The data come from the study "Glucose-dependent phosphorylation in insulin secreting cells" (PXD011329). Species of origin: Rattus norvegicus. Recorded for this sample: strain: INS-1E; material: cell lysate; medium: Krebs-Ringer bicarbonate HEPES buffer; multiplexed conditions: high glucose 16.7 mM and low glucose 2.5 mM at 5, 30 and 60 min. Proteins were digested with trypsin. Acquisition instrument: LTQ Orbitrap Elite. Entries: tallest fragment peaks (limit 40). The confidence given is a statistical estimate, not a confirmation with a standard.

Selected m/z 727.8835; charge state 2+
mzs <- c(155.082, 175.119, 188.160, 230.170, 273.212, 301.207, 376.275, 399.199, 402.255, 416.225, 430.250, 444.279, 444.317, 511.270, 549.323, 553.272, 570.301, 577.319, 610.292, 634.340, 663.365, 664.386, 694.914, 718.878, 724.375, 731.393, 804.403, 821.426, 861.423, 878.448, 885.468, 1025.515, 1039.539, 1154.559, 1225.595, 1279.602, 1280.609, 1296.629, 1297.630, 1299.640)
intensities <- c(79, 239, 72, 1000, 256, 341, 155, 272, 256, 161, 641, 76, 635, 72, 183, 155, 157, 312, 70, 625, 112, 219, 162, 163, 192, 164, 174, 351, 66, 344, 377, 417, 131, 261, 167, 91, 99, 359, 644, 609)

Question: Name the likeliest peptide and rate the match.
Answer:
#1 (tmt)-AEFGPPGPGPGSR (99%)

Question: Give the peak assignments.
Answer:
155.082: internal GP
175.119: y1
230.170: tag ion
273.212: a1
301.207: b1
399.199: y4-NH3
402.255: a2
416.225: y4
430.250: b2
549.323: a3
553.272: y6-NH3
570.301: y6
577.319: b3
610.292: y7-NH3
634.340: b4
718.878: p-H2O++
724.375: y8
731.393: b5
804.403: y9-NH3
821.426: y9
861.423: y10-NH3
878.448: y10
885.468: b7
1025.515: y11
1039.539: b9
1154.559: y12

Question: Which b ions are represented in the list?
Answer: b1, b2, b3, b4, b5, b7 and b9.

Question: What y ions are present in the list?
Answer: y1, y4, y6, y8, y9, y10, y11 and y12.

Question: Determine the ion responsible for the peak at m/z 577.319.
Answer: The peak at m/z 577.319 is assigned to b3, which represents the first 3 residues (AEF), charge 1+.

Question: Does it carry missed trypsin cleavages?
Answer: Zero.